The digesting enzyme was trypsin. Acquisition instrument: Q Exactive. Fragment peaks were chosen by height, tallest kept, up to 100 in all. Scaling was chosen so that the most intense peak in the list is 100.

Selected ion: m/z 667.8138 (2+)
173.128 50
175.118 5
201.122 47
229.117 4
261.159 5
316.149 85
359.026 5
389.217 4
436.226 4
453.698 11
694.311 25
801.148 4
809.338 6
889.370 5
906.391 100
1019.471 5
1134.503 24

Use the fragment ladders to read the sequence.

In neutral form, the 2+ precursor at m/z 667.8138 has a mass of 1333.613 Da.

y series from the C-terminal end, starting value H2O + H+ (19.018):
y1 175.118: +156.100 = R
y3 436.226: +261.108 = maybe F + N; order not shown
y5 694.311: +258.085 = tentatively E + E
y6 809.338: +115.027 = D
y7 906.391: +97.053 = P
y8 1019.471: +113.080 = L/I
y9 1134.503: +115.032 = D
Step from the last y ion to MH+: 200.12 = maybe L/I + S, or T + V; order not shown

Take a proton (1.007) as the start and read the b series from the N-terminus:
b2 201.122: +200.115 = maybe L/I + S, or T + V; order not shown
b3 316.149: +115.027 = D

Combined: [gap 200.115]DLPD[gap 258.085][gap 261.108]R. These steps give only the mass of each gap. Any L could be I.

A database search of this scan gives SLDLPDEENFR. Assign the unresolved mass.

200.115 = SL (calculated 200.116)
258.085 = EE (calculated 258.085)
261.108 = NF (calculated 261.111)
Peptide mass: 1333.615 Da (calculated).

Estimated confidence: secure, 99%
Fragment assignments: 906.391 y7; 316.149 b3; 173.128 a2; 201.122 b2; 694.311 y5; 1134.503 y9; 453.698 y7^2; 809.338 y6; 1019.471 y8; 889.370 y7-NH3; 175.118 y1; 229.117 int LD; 436.226 y3